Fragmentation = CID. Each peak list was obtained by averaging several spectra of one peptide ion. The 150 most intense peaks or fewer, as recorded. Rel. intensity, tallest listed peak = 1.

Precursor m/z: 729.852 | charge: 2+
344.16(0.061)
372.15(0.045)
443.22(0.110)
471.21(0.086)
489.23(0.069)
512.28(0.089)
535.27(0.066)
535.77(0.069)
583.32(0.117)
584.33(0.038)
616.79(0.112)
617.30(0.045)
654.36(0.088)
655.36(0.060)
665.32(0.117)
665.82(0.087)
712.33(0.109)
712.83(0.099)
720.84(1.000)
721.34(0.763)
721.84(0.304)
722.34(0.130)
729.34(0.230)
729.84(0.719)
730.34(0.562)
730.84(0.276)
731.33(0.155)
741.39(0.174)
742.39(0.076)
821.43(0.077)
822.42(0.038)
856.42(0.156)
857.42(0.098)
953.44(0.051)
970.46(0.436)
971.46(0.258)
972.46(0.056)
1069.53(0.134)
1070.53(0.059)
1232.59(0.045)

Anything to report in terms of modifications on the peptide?
No, nothing to report.

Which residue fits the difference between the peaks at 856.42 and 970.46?
Here the gap is 114.04, a match for asparagine (N) with its residue mass of 114.04.

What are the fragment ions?
* 512.28 = y4
* 583.32 = y5
* 654.36 = y6
* 741.39 = y7
* 856.42 = y8
* 970.46 = y9
* 1069.53 = y10
* 535.27 = y10^2
* 1232.59 = y11
* 616.79 = y11^2
* 665.32 = y12^2
* 489.23 = b4
* 953.44 = y9-NH3
* 372.15 = b3-H2O
* 471.21 = b4-H2O
* 720.84 = precursor-H2O^2
* 729.84 = precursor^2
* 535.77 = y10^2 13C
* 584.33 = y5 13C
* 617.30 = y11^2 13C
* 655.36 = y6 13C
* 665.82 = y12^2 13C
* 721.34 = precursor-H2O^2 13C
* 721.84 = precursor-H2O^2 13C2
* 722.34 = precursor-H2O^2 13C3
* 730.34 = precursor^2 13C
* 730.84 = precursor^2 13C2
* 742.39 = y7 13C
* 857.42 = y8 13C
* 971.46 = y9 13C
* 972.46 = y9 13C2
* 1070.53 = y10 13C

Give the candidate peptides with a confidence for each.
{"EPYVNDSAAHVTR": "firm, 99%"}

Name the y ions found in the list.
y4, y5, y6, y7, y8, y9, y10, y11 and y12.

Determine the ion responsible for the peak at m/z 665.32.
m/z 665.32 = y12^2; the last 12 residues (PYVNDSAAHVTR), charge 2+.

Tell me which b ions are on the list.
b4.

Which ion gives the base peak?
m/z 720.84 is assigned as precursor-H2O^2, that is, the whole peptide after loss of water.